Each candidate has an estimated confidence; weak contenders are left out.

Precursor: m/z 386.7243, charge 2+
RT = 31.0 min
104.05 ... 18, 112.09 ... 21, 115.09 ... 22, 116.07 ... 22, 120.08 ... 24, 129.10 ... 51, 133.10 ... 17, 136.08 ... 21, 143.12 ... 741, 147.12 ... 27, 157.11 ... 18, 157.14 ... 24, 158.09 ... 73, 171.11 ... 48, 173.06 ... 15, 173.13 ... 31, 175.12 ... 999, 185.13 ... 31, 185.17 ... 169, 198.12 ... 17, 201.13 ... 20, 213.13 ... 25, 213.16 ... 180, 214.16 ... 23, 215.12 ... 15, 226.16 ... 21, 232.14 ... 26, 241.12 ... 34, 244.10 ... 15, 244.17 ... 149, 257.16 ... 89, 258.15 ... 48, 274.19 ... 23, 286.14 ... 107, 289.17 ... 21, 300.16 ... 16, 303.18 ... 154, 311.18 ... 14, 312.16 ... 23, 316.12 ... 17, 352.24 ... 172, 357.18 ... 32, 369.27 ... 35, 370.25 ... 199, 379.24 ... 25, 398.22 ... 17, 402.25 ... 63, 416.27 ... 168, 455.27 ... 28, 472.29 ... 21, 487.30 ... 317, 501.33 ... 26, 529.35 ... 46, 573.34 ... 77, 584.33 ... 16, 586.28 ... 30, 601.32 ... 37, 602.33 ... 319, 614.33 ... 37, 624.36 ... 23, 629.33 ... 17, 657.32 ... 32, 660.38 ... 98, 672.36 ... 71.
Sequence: (+57.02)-LDAIAGR - high
Elemental formula: C32H57N11O11
Theoretical neutral mass: 771.4239 Da
Precursor mass error: +13.1 ppm
Matched intensity: 60%
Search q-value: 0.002
Protein: Decarboxylating 6-phosphogluconate dehydrogenase (gnd, A0AB35G114)
Residues: 235-241
Ion assignments:
104.05 ... 18 = ?, 112.09 ... 21 = imm R-NH3, 115.09 ... 22 = ?, 116.07 ... 22 = ?, 120.08 ... 24 = ?, 129.10 ... 51 = ?, 133.10 ... 17 = ?, 136.08 ... 21 = ?, 143.12 ... 741 = a(1), 147.12 ... 27 = ?, 157.11 ... 18 = y(1)-H2O, 157.14 ... 24 = internal-AI-CO, 158.09 ... 73 = y(1)-NH3, 171.11 ... 48 = b(1), 173.06 ... 15 = ?, 173.13 ... 31 = ?, 175.12 ... 999 = y(1), 185.13 ... 31 = internal-AI, 185.17 ... 169 = ?, 198.12 ... 17 = ?, 201.13 ... 20 = ?, 213.13 ... 25 = ?, 213.16 ... 180 = ?, 214.16 ... 23 = ?, 215.12 ... 15 = y(2)-NH3, 226.16 ... 21 = ?, 232.14 ... 26 = y(2), 241.12 ... 34 = ?, 244.10 ... 15 = ?, 244.17 ... 149 = ?, 257.16 ... 89 = ?, 258.15 ... 48 = a(2), 274.19 ... 23 = ?, 286.14 ... 107 = b(2), 289.17 ... 21 = ?, 300.16 ... 16 = internal-DAI, 303.18 ... 154 = y(3), 311.18 ... 14 = ?, 312.16 ... 23 = ?, 316.12 ... 17 = ?, 352.24 ... 172 = ?, 357.18 ... 32 = b(3), 369.27 ... 35 = ?, 370.25 ... 199 = ?, 379.24 ... 25 = ?, 398.22 ... 17 = ?, 402.25 ... 63 = ?, 416.27 ... 168 = y(4), 455.27 ... 28 = ?, 472.29 ... 21 = ?, 487.30 ... 317 = y(5), 501.33 ... 26 = ?, 529.35 ... 46 = ?, 573.34 ... 77 = ?, 584.33 ... 16 = y(6)-H2O, 586.28 ... 30 = ?, 601.32 ... 37 = ?, 602.33 ... 319 = y(6), 614.33 ... 37 = ?, 624.36 ... 23 = ?, 629.33 ... 17 = ?, 657.32 ... 32 = ?, 660.38 ... 98 = ?, 672.36 ... 71 = ?.

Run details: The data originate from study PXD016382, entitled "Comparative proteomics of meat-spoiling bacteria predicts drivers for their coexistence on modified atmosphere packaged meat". Sample conditions: material: bacterial cells; medium: meat simulation medium; time: exponential growth phase. The proteins had been digested by trypsin. For these measurements the instrument was Q Exactive HF-X and fragmentation was done by HCD.